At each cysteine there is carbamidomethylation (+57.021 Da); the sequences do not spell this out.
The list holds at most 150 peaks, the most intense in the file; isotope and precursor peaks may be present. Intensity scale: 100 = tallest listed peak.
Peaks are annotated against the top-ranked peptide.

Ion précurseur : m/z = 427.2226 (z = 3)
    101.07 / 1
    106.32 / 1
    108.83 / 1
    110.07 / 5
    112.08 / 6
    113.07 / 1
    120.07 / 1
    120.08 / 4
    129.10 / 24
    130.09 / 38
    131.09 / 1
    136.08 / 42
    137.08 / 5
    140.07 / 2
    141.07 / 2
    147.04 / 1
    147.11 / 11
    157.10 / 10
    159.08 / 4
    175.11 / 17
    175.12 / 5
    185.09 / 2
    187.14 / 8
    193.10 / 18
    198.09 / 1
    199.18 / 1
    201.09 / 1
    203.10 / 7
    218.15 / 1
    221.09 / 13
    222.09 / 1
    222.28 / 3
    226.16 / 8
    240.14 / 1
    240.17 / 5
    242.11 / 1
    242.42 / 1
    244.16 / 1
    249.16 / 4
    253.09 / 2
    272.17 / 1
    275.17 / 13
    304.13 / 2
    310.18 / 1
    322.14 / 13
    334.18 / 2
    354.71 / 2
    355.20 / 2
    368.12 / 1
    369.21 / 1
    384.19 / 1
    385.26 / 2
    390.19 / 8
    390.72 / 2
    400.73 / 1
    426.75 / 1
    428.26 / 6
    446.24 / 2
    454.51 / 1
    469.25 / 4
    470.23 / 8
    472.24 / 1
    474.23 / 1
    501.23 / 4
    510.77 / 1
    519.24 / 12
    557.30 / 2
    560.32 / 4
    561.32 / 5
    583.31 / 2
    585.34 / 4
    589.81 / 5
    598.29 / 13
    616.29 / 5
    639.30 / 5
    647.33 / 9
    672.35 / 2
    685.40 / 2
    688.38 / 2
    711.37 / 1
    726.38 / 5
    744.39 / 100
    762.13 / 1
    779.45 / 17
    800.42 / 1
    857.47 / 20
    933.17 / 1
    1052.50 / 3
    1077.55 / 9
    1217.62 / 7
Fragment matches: [(147.11, "y1 +K"), (218.15, "y2 +A"), (275.17, "y3 +G"), (519.24, "y5 +ED"), (647.33, "y6 +K"), (744.39, "y7 +P"), (857.47, "y8 +L"), (510.77, "y9++ +Y"), (1077.55, "y10 +G"), (589.81, "y11++ +T"), (203.10, "b2 +TT"), (129.10, "y1-H2O"), (130.09, "y1-NH3"), (501.23, "y5-H2O"), (726.38, "y7-H2O"), (185.09, "b2-H2O"), (242.11, "b3-H2O"), (175.11, "a2"), (141.07, "int TG-H2O"), (159.08, "int TG"), (193.10, "int GY-CO"), (221.09, "int GY"), (226.16, "int PK"), (304.13, "int TGY-H2O"), (322.14, "int TGY"), (334.18, "int GYL"), (355.20, "int PKE"), (470.23, "int PKED"), (598.29, "int PKEDGA"), (136.08, "immonium Y"), (131.09, "y1-NH3 isotope"), (137.08, "immonium Y isotope"), (222.09, "int GY isotope")]
What it could be:
1) TTGYLPKEDGAK, probability 99%
Mods: none; Elemental formula: C56H90N14O20; Theoretical neutral mass: 1278.6456 Da; Share of listed intensity explained: 71%; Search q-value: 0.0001; Neutral mass: 1278.646 Da; Residues the ladder does not order: E8-D9

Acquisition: Source species: Verticillium dahliae JR2. The study characterises the four velvet proteins of the plant-pathogenic fungus Verticillium dahliae (Vel1, Vel2, Vel3, Vos1) in development, secondary metabolism and tomato infection. For the proteomics part, GFP-tagged velvet proteins were affinity-purified from vegetative mycelium with GFP-Trap beads and compared with free GFP and wild-type controls to find interaction partners. The proteins were cleaved with trypsin. For these measurements the instrument was Q Exactive HF. The peak lists were processed by MaxQuant, which moves fragments of known charge to their 1+ m/z.